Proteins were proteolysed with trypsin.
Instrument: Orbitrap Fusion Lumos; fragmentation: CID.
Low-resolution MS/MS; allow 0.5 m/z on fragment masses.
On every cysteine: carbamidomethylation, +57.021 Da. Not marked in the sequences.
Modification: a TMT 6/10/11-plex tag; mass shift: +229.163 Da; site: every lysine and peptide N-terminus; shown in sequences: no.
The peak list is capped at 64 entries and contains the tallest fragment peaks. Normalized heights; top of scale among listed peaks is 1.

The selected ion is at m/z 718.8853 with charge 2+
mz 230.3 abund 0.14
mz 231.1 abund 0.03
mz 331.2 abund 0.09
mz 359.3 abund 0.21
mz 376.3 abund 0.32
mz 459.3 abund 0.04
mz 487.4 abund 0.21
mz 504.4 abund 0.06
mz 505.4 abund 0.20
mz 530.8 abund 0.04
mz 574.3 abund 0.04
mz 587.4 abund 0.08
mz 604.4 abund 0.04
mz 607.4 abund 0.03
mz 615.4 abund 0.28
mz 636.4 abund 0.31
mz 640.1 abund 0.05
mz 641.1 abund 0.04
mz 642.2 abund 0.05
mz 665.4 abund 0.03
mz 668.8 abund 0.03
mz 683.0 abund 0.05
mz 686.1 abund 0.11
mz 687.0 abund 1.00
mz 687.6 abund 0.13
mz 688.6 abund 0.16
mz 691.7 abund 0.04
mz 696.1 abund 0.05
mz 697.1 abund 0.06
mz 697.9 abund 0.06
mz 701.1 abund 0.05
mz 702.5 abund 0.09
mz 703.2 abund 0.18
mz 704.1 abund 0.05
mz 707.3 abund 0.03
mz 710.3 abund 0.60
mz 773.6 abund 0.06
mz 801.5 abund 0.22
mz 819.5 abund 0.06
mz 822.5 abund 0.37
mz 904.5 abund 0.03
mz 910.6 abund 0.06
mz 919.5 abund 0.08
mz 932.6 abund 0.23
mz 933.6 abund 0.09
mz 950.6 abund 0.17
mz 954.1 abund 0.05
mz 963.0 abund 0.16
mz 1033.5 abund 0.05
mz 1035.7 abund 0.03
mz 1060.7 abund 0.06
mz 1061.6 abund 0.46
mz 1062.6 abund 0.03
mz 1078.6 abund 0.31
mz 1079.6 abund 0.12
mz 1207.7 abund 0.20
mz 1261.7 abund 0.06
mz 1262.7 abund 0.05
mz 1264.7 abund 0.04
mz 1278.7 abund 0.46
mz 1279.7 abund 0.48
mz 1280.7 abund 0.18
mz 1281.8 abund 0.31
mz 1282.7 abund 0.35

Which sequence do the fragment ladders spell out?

For precursor m/z 718.8853 and charge 2+: neutral mass 1435.756 Da.

With water plus a proton (19.018) as the starting point, the y ladder from the C-terminus reads:
y1 376.3: +357.3 = K(+229.16)
y2 505.4: +129.1 = E
y3 636.4: +131.0 = M
y4 822.5: +186.1 = W
y5 950.6: +128.1 = Q
y6 1078.6: +128.0 = Q
MH+ exceeds the last y ion by 358.2, corresponding to E with the terminal +229.16

b series, reading in from the N-terminus, initial value a proton (1.007):
b1 359.3: +358.3 = E with the terminal +229.16
b2 487.4: +128.1 = Q
b3 615.4: +128.0 = Q
b4 801.5: +186.1 = W
b5 932.6: +131.1 = M
b6 1061.6: +129.0 = E
Between the last b ion and the whole peptide (MH+ - H2O): 357.2 = K(+229.16)

Matched to EQQWMEK, 1435.754 Da calc.

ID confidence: 0.98
Fragment ions: 331.2 = a1+ | 359.3 = b1+ | 376.3 = y1+ | 459.3 = a2+ | 487.4 = b2+ | 505.4 = y2+ | 587.4 = a3+ | 615.4 = b3+ | 636.4 = y3+ | 710.3 = prec-H2O++ | 773.6 = a4+ | 801.5 = b4+ | 822.5 = y4+ | 904.5 = a5+ | 932.6 = b5+ | 950.6 = y5+ | 1033.5 = a6+ | 1060.7 = y6-H2O+ | 1061.6 = b6+ | 1062.6 = b6+ M+1 | 1078.6 = y6+ | 1079.6 = y6+ M+1